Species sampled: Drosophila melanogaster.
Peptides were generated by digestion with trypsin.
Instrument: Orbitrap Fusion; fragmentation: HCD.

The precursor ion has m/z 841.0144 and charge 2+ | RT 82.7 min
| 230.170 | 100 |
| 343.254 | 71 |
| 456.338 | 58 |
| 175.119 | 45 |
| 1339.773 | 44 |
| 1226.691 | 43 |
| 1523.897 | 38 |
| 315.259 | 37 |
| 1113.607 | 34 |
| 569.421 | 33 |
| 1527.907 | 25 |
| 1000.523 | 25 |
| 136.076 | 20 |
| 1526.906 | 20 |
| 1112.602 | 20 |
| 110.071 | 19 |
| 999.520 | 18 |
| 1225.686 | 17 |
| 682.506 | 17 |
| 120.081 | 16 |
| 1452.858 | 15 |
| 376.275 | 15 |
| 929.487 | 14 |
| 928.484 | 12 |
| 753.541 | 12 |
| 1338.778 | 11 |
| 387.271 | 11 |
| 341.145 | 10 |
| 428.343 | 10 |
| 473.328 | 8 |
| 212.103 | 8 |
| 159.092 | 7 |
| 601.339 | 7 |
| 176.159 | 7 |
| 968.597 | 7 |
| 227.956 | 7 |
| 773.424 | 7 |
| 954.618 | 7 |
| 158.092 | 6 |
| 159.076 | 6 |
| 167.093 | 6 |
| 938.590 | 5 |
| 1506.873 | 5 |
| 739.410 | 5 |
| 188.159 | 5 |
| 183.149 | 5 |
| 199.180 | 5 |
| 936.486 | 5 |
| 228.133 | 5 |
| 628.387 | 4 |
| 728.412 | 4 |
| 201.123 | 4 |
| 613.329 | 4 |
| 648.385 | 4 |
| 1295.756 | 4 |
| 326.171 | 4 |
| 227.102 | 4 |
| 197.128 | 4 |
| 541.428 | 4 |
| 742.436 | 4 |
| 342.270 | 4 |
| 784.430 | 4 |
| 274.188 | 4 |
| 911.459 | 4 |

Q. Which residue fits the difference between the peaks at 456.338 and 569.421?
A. The gap is 113.083, which matches leucine or isoleucine (L/I), residue mass 113.084.

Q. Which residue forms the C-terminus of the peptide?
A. Arginine (R)

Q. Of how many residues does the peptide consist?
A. The peptide has 14 residues.

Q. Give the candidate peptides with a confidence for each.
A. [TMT6plex]-LIILASGGPNELVR (confidence 99%)

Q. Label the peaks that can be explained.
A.
158.092,y(1)-NH3
159.076,int(AS)
175.119,y(1)
212.103,int(PN)
230.170,cleaved tag
274.188,y(2)
315.259,a(1)
341.145,int(PNE)
343.254,b(1)
387.271,y(3)
428.343,a(2)
456.338,b(2)
541.428,a(3)
569.421,b(3)
613.329,y(5)-NH3
682.506,b(4)
753.541,b(5)
784.430,y(7)
911.459,y(9)-NH3
928.484,y(9)
929.487,y(9) 13C
954.618,b(8)
999.520,y(10)
1112.602,y(11)
1225.686,y(12)
1338.778,y(13)

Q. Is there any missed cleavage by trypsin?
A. No, none.

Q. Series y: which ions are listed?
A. y1, y2, y3, y7, y9, y10, y11, y12 and y13.